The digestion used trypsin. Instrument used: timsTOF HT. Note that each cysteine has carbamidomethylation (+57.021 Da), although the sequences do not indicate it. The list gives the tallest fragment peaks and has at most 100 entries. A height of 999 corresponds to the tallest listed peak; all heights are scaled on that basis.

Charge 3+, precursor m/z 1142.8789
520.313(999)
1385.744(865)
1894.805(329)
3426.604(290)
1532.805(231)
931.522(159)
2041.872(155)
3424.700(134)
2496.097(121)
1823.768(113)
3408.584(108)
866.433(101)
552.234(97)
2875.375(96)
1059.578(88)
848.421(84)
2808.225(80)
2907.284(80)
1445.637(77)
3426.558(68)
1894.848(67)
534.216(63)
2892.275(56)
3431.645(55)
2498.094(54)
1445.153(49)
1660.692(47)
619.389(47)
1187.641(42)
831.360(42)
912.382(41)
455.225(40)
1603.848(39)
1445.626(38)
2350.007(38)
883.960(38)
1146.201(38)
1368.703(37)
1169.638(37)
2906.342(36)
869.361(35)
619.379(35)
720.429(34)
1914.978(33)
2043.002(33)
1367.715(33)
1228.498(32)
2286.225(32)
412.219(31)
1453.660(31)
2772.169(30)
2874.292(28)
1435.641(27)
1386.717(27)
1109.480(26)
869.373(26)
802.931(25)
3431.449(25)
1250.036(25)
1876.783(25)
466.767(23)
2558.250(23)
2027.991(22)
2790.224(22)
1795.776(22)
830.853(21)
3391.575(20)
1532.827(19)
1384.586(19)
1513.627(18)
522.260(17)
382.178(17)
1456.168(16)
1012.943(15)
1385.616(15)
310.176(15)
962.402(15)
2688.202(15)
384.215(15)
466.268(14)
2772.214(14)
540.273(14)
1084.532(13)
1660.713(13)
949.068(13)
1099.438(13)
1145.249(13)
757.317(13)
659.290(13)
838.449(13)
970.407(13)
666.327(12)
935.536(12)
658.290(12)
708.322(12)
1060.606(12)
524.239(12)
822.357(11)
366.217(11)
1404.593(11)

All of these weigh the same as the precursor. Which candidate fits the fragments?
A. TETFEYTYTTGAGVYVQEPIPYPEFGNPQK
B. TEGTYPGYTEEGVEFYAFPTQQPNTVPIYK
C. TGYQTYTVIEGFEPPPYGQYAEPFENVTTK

B; TEGTYPGYTEEGVEFYAFPTQQPNTVPIYK. The b and y ions that match come to 1 for A, 28 for B and 0 for C.

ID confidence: 99%
Assigned peaks: {"520.313": "y4", "1385.744": "y12", "1894.805": "b17", "3426.604": "p", "1532.805": "y13", "931.522": "y8", "2041.872": "b18", "2496.097": "b22", "1823.768": "b16", "552.234": "b5", "2875.375": "y25", "1059.578": "y9", "2808.225": "b25", "2907.284": "b26", "534.216": "b5-18", "1660.692": "b15", "1187.641": "y10", "455.225": "internal-PTQQ", "1603.848": "y14", "2350.007": "b21-18", "883.960": "y15^2+", "1368.703": "y12-17", "1169.638": "y10-18", "619.379": "y5", "720.429": "y6", "2043.002": "y17", "1367.715": "y12-18", "1228.498": "b11", "412.219": "internal-PNTV", "869.373": "b8", "1876.783": "b17-18", "2558.250": "y22", "2790.224": "b25-18", "1795.776": "a16", "1384.586": "b13", "1513.627": "b14", "382.178": "internal-FYA", "310.176": "y2", "466.268": "y8^2+", "970.407": "b9"}